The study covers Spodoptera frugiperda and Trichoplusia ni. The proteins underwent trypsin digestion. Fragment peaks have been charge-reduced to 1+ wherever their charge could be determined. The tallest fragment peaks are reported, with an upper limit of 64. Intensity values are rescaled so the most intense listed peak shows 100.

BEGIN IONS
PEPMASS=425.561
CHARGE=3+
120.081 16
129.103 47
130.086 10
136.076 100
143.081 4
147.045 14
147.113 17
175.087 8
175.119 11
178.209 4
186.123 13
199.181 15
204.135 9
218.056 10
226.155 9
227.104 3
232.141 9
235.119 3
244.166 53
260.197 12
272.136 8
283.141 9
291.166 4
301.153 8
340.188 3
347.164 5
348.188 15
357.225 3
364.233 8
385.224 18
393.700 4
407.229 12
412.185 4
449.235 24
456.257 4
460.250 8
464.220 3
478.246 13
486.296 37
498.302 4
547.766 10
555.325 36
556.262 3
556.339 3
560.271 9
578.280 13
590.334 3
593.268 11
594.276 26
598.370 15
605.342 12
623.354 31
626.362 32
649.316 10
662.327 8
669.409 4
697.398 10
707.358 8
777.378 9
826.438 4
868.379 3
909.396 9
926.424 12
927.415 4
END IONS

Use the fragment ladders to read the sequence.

Neutral precursor mass: 1273.661 Da, from m/z 425.561 at charge 3+.

y ions in order from the C-terminus, measured from water plus a proton (19.018):
y1 147.113: +128.095 = K
y2 204.135: +57.022 = G
y3 291.166: +87.031 = S
y4 348.188: +57.022 = G
y5 449.235: +101.047 = T
y6 578.280: +129.045 = E
y7 649.316: +71.036 = A
y(n) 777.378: +128.062 = maybe Q, or A + G; order not shown
Remainder from the last y ion to MH+: 497.29 = unidentified residues

b-ion series, N-terminus onward, starting at 1.007 (a proton):
b2 272.136: +271.129 = maybe D + R; order not shown
b3 385.224: +113.088 = L/I
b4 498.302: +113.078 = L/I
b5 555.325: +57.023 = G
b6 626.362: +71.037 = A
b7 697.398: +71.036 = A
b8 826.438: +129.040 = E

That gives <gap 271.129>LLGAAETGSGK; these steps do not settle the rest. Read L as L or I.

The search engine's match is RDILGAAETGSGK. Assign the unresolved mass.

The gap of 271.129 is RD, calculated 271.128.
Total: 1273.663 Da calculated, 1273.661 Da from the precursor.

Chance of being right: 99%
Peak labels: y1-H2O (129.103) | b5 (555.325) | b6 (626.362) | y5 (449.235) | b3 (385.224) | y1 (147.113) | a6 (598.370) | y4 (348.188) | y6 (578.280) | y2-H2O (186.123) | y7 (649.316) | y1-NH3 (130.086) | b7 (697.398) | y6-H2O (560.271) | y9 (777.378) | y2 (204.135) | b2 (272.136) | b4 (498.302) | y3 (291.166) | a7 (669.409) | b8 (826.438) | a3 (357.225)